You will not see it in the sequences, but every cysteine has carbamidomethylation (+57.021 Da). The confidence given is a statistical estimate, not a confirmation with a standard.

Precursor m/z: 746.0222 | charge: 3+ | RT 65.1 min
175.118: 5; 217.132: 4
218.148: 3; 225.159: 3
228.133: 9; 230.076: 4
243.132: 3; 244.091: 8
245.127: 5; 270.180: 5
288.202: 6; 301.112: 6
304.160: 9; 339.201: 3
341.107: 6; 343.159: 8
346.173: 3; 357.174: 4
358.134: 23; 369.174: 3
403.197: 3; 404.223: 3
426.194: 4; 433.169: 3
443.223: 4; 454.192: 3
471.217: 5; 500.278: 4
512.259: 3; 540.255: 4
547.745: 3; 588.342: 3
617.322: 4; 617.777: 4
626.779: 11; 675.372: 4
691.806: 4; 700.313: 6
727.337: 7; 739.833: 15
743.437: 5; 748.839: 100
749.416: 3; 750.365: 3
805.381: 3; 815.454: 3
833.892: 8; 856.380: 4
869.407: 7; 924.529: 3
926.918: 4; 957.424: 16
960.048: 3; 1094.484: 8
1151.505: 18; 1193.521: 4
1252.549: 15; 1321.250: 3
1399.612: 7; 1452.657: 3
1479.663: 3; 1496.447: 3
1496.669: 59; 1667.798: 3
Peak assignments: 175.118 y1 | 304.160 y2 | 727.337 y5 | 856.380 y6 | 957.424 y7 | 1094.484 y8 | 547.745 y8²⁺ | 1151.505 y9 | 1252.549 y10 | 626.779 y10²⁺ | 1399.612 y11 | 700.313 y11²⁺ | 1496.669 y12 | 748.839 y12²⁺ | 805.381 y13²⁺ | 833.892 y14²⁺ | 869.407 y15²⁺ | 926.918 y16²⁺ | 270.180 b3 | 617.777 y10-H2O²⁺ | 691.806 y11-NH3²⁺ | 739.833 y12-H2O²⁺ | 217.132 internal PF-CO | 228.133 internal IN | 230.076 internal ND | 244.091 internal DAG | 245.127 internal PF | 301.112 internal NDA | 339.201 internal AGIP | 343.159 internal IND | 346.173 internal PFT | 357.174 internal DAGI | 358.134 internal NDAG | 403.197 internal PFTG | 540.255 internal PFTGH
Peptide call: GVINDAGIPFTGHTEFFEER, 0.99
Formula: C101H146N26O32; Calculated monoisotopic mass: 2235.0596 Da; Mass error: -6.6 ppm; Explained intensity: 80%; Cleavages seen: 15 of 19; Residues the ladder does not order: G1-I3, F16-E18

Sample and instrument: Proteins were proteolysed with trypsin. Instrument used: Orbitrap Fusion Lumos. Fragmentation used: HCD.